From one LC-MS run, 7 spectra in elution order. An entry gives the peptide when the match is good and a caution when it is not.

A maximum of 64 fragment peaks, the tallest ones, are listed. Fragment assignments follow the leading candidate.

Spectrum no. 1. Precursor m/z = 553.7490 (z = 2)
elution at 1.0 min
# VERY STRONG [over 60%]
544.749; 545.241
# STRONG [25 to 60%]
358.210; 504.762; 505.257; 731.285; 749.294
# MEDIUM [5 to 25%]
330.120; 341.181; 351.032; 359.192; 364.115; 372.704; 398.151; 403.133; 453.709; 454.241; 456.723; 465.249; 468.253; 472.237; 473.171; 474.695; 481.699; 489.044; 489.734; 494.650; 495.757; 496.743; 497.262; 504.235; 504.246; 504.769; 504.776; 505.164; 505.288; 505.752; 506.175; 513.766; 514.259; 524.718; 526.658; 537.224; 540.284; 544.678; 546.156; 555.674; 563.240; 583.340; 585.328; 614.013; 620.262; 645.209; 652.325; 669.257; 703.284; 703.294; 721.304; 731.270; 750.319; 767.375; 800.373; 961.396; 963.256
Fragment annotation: none
Match: no peptide assigned

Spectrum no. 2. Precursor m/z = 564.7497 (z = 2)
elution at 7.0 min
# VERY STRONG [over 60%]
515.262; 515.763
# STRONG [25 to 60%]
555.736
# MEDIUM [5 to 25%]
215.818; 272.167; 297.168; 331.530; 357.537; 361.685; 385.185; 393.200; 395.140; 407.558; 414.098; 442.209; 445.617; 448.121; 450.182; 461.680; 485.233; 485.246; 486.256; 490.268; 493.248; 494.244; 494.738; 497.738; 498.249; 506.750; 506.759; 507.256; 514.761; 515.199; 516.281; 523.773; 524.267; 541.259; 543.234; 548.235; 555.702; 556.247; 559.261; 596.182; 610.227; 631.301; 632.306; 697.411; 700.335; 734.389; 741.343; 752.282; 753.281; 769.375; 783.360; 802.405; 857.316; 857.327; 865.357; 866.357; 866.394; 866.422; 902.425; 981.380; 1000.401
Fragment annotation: y(2) at 272.167, y(5) at 631.301, y(7) 2+ at 450.182, y(8) at 1000.401, b(7) at 857.327, y(6)-H3PO4 at 700.335, y(8)-H3PO4 at 902.425, p-H3PO4 2+ at 515.763, p-H2O 2+ at 555.736, p-NH3 2+ at 556.247
Match: KTTS[Phospho]TEEPR
Chance of being right: 0.80
Alternatives: another sequence or form [0.20]

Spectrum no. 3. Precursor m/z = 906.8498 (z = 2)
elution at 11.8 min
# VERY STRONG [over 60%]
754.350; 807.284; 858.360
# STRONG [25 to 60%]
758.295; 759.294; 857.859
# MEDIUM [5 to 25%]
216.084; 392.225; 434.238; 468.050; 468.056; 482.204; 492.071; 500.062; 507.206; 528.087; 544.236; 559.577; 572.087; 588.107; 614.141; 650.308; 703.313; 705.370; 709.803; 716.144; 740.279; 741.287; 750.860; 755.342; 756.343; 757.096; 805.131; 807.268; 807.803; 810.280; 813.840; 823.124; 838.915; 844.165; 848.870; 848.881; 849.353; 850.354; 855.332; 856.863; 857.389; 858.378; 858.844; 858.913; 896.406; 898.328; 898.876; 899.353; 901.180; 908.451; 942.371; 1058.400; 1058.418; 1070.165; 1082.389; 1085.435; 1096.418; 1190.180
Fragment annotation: y(4) at 434.238, y(6) at 650.308, y(10) at 1085.435, y(14) 2+ at 807.284, y(14)-H3PO4 2+ at 758.295, p-H3PO4 2+ at 857.859, p-NH3 2+ at 898.328, p-H3PO4 2+ iso1 at 858.360
Match: AKPPS[Phospho]S[Phospho]SSTC[Carbamidomethyl]TDSATR
Chance of being right: 0.35
Alternatives: AKPPS[Phospho]SSS[Phospho]TC[Carbamidomethyl]TDSATR [0.10]; AKPPS[Phospho]SS[Phospho]STC[Carbamidomethyl]TDSATR [0.10]; AKPPSSS[Phospho]S[Phospho]TC[Carbamidomethyl]TDSATR [0.10]; another sequence or form [0.35]
Same sequence; the site is what is uncertain.

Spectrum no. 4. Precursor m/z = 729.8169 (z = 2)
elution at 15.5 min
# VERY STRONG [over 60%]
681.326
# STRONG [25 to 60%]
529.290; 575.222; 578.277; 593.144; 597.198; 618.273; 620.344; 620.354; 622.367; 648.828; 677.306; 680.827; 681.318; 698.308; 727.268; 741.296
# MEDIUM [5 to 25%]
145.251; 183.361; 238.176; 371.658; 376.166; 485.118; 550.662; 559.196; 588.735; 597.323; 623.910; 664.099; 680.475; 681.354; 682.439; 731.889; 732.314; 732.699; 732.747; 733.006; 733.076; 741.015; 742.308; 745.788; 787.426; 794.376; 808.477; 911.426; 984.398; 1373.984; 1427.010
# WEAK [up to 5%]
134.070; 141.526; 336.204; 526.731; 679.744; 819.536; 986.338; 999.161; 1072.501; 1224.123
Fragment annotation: none
Match: no confident match

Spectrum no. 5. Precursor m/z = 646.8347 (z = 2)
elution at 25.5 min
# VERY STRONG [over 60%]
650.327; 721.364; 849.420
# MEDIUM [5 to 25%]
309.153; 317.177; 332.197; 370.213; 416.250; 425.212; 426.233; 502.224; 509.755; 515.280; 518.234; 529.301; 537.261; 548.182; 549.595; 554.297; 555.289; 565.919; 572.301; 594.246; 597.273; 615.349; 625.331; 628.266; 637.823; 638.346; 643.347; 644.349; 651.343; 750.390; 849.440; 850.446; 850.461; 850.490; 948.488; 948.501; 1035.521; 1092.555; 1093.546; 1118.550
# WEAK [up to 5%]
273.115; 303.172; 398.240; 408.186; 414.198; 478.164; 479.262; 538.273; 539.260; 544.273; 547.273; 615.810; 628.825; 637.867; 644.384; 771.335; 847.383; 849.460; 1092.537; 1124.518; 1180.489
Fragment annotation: y(3) at 303.172, y(6) at 650.327, y(7) at 721.364, y(8) at 849.420, y(8) 2+ at 425.212, y(9) at 948.488, y(10) at 1035.521, y(11) at 1092.537, b(6) at 572.301, b(7) at 643.347, b(12) at 1118.550, y(10)-NH3 2+ at 509.755, b(5)-H2O at 426.233, b(6)-H2O at 554.297, b(7)-H2O at 625.331, a(7) at 615.349, p-H2O 2+ at 637.823
Match: SLGSVQAPSYGAR
Chance of being right: 0.90

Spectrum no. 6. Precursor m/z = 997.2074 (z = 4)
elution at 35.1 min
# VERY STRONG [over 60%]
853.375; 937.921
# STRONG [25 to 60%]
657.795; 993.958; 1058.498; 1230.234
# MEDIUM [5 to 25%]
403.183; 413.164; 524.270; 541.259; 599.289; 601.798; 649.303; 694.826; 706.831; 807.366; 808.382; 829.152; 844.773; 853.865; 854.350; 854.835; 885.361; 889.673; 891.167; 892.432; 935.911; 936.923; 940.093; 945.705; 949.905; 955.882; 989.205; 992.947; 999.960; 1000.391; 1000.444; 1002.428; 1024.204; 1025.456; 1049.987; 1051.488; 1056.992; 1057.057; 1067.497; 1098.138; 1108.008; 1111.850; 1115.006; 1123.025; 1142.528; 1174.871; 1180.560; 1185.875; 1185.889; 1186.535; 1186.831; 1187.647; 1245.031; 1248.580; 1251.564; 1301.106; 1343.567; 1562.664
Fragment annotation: y(10) 2+ at 601.798, y(16) 2+ at 937.921, y(18) 2+ at 1058.498, y(19) 2+ at 1123.025, y(22) 2+ at 1301.106, y(31) 3+ at 1185.889, b(12) 2+ at 657.795, b(15) 2+ at 807.366, b(17) 2+ at 935.911, b(18) 2+ at 999.960, b(21) 2+ at 1142.528, b(29) 3+ at 1098.138, y(18)-NH3 2+ at 1049.987, b(4)-H2O at 413.164, p-NH3 4+ at 992.947
Match: ATEEPEDVRSEAALDQEQITAAY[Phospho]SVEHNQLEAHPK
Chance of being right: 0.90

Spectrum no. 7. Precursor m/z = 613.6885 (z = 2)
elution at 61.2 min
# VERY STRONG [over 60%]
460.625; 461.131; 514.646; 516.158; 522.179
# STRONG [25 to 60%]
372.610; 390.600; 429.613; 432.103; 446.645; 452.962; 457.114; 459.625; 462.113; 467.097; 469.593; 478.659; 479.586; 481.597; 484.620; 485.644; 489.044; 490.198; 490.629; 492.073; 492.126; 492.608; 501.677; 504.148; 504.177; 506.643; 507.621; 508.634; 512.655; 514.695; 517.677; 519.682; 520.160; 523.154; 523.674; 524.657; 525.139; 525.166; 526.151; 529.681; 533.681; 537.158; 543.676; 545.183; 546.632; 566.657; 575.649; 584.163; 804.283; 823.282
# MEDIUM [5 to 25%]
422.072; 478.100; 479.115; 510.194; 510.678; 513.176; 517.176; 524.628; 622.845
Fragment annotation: none
Match: no confident match

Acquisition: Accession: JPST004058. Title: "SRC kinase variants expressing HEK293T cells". This sample is of Homo sapiens origin. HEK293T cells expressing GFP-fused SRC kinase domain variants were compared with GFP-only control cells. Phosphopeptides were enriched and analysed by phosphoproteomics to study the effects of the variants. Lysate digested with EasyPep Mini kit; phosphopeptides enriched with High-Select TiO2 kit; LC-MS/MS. Recorded for this sample: strain: HEK293T; material: cell lysate; extract: TiO2 phosphopeptide enrichment. Protease: trypsin.